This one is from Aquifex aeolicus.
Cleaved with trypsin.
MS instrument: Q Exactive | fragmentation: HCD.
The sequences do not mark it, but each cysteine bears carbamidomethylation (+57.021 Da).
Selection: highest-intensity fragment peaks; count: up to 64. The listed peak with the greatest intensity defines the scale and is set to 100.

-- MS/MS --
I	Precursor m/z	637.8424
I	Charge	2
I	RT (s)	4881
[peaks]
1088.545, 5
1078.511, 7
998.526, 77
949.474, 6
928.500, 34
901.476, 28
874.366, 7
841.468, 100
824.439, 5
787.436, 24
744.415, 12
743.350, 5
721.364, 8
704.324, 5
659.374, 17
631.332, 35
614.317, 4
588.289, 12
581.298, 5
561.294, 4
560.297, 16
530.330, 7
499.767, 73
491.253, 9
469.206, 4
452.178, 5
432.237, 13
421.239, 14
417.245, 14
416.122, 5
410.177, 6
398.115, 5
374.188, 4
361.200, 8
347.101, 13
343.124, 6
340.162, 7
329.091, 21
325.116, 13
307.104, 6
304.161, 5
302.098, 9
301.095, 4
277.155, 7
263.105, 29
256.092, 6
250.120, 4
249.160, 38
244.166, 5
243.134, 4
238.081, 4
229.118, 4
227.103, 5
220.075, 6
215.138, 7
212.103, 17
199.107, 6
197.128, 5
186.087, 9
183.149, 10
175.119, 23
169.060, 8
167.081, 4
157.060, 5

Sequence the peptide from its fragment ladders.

Taking the precursor at m/z 637.8424 with its charge of 2+, we get a neutral mass of 1273.670 Da.

y ladder from the C-terminus, baseline water + proton = 19.018:
y1 175.119: +156.101 = R
y2 304.161: +129.042 = E
y3 417.245: +113.084 = L/I
y4 530.330: +113.085 = L/I
y5 659.374: +129.044 = E
y6 787.436: +128.062 = Q
y7 901.476: +114.040 = N
y8 998.526: +97.050 = P
Step from the final y ion to the whole peptide (MH+): 276.15 = a mass that would fit L/I + Y

From these steps alone: [276.15]PNQELLER. Read L as L or I.

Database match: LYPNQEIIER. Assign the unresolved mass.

LY accounts for the 276.15 gap (calc. 276.147).
The whole peptide comes to 1273.667 Da, against 1273.670 measured.

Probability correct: 99%
Peak assignments: {"175.119": "y1", "304.161": "y2", "417.245": "y3", "530.330": "y4", "659.374": "y5", "787.436": "y6", "901.476": "y7", "998.526": "y8", "499.767": "y8²⁺", "581.298": "y9²⁺", "277.155": "b2", "491.253": "y8-NH3²⁺", "249.160": "a2", "340.162": "int(PNQ)", "469.206": "int(PNQE)"}